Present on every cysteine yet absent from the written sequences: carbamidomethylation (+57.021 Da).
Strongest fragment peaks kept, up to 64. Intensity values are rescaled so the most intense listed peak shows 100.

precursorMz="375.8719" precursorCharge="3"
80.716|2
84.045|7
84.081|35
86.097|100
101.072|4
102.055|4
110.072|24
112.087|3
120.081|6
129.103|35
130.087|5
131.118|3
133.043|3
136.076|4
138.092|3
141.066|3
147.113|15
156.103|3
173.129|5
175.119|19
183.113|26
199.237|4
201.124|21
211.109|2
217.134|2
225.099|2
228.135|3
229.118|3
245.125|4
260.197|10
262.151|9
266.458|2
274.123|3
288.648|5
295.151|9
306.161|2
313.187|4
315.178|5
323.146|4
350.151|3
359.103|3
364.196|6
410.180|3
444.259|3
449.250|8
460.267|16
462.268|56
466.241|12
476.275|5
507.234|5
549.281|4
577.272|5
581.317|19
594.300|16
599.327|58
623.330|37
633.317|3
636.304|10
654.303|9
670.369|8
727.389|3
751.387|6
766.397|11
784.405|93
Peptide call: EVIGGAHSISR, secure, 99%
Modifications: none; Formula: C47H80N16O16; Error: +0.0 ppm; Bonds covered: 8 of 10; Source protein: DUF3100 domain-containing protein (FUT82_06715, A0A0B7GQI6); Position in protein: 122-132
Peak assignments:
175.119: y1
262.151: y2
462.268: y4
599.327: y5
670.369: y6
727.389: y7
364.196: y7(2+)
784.405: y8
449.250: y9(2+)
229.118: b2
245.125: y2-NH3
444.259: y4-H2O
581.317: y5-H2O
766.397: y8-H2O
211.109: b2-H2O
102.055: a1
201.124: a2
225.099: internal-HS
228.135: internal-IGG
323.146: internal-GGAH
84.045: Imm-E-H2O
86.097: Imm-L/I
110.072: Imm-H
112.087: Imm-R-NH3

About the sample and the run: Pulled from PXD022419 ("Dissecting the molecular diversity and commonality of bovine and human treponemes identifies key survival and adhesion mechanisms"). Recorded for this sample: organism: Treponema phagedenis; material: cell pellet. Digest: trypsin. Mass spectrometer used: Q Exactive.